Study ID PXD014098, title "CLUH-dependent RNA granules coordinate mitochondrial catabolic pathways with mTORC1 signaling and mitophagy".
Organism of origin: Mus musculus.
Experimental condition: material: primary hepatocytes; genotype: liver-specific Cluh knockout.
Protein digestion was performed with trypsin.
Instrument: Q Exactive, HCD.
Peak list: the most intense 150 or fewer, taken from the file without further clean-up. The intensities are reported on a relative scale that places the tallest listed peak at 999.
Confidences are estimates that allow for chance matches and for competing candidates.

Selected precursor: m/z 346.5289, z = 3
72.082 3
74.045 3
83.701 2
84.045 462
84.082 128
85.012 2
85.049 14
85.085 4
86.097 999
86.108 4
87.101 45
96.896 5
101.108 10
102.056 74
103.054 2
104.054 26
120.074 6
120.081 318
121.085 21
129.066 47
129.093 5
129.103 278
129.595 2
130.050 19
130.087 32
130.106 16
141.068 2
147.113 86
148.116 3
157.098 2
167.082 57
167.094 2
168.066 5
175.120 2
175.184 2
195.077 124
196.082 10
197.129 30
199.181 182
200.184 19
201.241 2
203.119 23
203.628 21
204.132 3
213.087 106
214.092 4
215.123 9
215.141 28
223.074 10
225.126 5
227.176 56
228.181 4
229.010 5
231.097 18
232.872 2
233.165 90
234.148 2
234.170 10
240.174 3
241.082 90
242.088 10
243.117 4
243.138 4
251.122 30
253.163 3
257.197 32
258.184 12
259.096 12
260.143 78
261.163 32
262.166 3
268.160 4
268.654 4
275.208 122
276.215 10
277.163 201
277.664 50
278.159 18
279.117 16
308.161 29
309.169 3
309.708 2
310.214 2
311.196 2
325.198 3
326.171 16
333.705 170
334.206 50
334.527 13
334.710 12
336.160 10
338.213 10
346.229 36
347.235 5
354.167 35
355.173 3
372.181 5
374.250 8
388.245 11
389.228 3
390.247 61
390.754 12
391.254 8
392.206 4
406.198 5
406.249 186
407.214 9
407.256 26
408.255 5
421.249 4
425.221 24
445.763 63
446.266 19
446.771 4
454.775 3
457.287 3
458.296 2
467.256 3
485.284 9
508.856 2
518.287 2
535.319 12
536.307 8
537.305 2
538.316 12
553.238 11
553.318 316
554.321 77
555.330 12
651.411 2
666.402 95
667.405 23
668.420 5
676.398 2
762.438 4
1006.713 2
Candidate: EELLFMKK (99%)
Chemical formula: C48H80N10O13S
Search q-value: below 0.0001
Protein: Keratin, type I cytoskeletal 18 (Krt18, P05784)
Residues: 201-208
Taxon: Mus musculus
Order not shown by the fragments: none
Labelled peaks:
ion	m/z
y1	147.113
y2	275.208
y3	406.249
y3++	203.628
y4	553.318
y4++	277.163
y5	666.402
y5++	333.705
y6++	390.247
b2	259.096
b3	372.181
y1-H2O	129.103
y1-NH3	130.087
y2-H2O	257.197
y2-NH3	258.184
y7-H2O++	445.763
b2-H2O	241.082
b3-H2O	354.167
b4-H2O	467.256
a1	102.056
a2	231.097
internal LL-CO	199.181
internal LL	227.176
internal FM-CO	251.122
internal MK	260.143
internal FM	279.117
internal FMK	407.214
immonium E-H2O	84.045
immonium K-NH3	84.082
immonium L/I	86.097
immonium K	101.108
immonium M	104.054
immonium F	120.081
immonium E-H2O isotope	85.049
immonium K-NH3 isotope	85.085
immonium L/I isotope	87.101
immonium F isotope	121.085
y1 isotope	148.116
internal LL-CO isotope	200.184
y3++ isotope	204.132
internal LL isotope	228.181
b2-H2O isotope	242.088
y2 isotope	276.215
y4++ isotope	277.664
y5++ isotope	334.206
y5++ 2nd isotope	334.710
b3-H2O isotope	355.173
y3 isotope	407.256
y7-H2O++ isotope	446.266
y7-H2O++ 2nd isotope	446.771
y4 isotope	554.321
y5 isotope	667.405